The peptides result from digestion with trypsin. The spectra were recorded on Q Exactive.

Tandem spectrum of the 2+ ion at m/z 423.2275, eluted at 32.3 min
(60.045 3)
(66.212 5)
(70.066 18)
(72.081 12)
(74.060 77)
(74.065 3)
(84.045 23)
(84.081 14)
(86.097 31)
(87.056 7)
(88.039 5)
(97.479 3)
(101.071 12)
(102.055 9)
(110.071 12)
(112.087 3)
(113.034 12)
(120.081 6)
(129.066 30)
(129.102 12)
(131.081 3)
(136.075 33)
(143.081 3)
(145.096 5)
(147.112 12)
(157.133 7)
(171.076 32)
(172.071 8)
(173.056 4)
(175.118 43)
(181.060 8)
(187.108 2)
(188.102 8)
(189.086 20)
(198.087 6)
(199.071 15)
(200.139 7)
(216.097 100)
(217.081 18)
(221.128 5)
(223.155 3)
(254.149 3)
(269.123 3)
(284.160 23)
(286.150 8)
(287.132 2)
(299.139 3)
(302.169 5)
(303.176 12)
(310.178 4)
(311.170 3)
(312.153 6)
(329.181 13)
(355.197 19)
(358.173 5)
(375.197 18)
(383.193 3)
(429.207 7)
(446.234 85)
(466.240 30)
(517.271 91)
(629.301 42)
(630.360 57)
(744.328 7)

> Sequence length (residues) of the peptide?
A total of 8 residues.

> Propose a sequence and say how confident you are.
1. TNLAAAER, secure, 99%

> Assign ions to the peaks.
a1 = 74.060 | imm(E-H2O) = 84.045 | imm(L/I) = 86.097 | imm(N) = 87.056 | imm(E) = 102.055 | imm(R-NH3) = 112.087 | internal AA = 143.081 | y1 = 175.118 | a2 = 188.102 | b2-H2O = 198.087 | b2-NH3 = 199.071 | b2 = 216.097 | y2-H2O = 286.150 | y2-NH3 = 287.132 | b3-H2O = 311.170 | b3-NH3 = 312.153 | b3 = 329.181 | y3-NH3 = 358.173 | y3 = 375.197 | b4-NH3 = 383.193 | y4-NH3 = 429.207 | y4 = 446.234 | y5 = 517.271 | y6 = 630.360

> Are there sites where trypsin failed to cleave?
No missed sites.